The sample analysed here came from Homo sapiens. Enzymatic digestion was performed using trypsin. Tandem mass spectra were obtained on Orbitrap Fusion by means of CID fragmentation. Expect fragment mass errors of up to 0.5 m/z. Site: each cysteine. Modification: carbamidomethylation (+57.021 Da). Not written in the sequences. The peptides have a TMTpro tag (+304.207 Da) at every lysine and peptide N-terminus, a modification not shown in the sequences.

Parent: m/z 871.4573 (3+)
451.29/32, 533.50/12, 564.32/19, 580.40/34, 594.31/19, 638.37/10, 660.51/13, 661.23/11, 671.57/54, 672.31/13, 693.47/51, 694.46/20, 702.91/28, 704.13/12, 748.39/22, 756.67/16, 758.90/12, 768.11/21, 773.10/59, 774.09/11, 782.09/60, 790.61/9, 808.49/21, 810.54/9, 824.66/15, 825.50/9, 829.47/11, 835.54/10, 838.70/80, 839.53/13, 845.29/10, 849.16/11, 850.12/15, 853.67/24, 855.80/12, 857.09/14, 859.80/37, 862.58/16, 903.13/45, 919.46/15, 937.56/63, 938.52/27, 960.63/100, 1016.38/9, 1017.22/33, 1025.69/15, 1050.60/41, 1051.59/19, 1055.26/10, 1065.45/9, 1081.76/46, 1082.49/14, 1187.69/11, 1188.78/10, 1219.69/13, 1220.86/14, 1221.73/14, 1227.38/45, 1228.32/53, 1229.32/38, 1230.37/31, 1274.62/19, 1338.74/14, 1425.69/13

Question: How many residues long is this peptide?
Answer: Length: 19 residues.

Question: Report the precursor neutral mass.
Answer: That works out to 2611.350 Da: (m/z − 1.00728) × 3.

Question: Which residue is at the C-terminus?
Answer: Lysine, i.e. K.

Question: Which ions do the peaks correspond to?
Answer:
451.29  y1 +K
580.40  y2 +E
693.47  y3 +L
808.49  y4 +D
937.56  y5 +E
1050.60  y6 +I
1187.69  y7 +H
594.31  y7++
1274.62  y8 +S
1082.49  y17++
564.32  b3 +GSD
748.39  b5 +AL
835.54  b6 +S
1065.45  b8 +ET
1338.74  b11 +SSV
1425.69  b12 +S
782.09  b13++ +H
838.70  b14++ +I
903.13  b15++ +E
960.63  b16++ +D
1017.22  b17++ +L
1081.76  b18++ +E
773.10  b13-H2O++
829.47  b14-H2O++
694.46  y3 isotope
938.52  y5 isotope
1051.59  y6 isotope
1188.78  y7 isotope

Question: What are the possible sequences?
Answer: {"GSDALSETSSVSHIEDLEK": "99%"}

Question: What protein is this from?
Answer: Pyridoxal-dependent decarboxylase domain-containing protein 1 (PDXDC1, Q6P996), residues 713 to 731.

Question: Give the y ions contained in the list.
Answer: y1, y2, y3, y4, y5, y6, y7, y8 and y17.

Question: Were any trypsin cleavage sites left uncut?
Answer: None were missed.

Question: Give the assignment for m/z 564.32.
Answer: The ion observed at m/z 564.32 is b3. It represents the first 3 residues (GSD), charge 1+.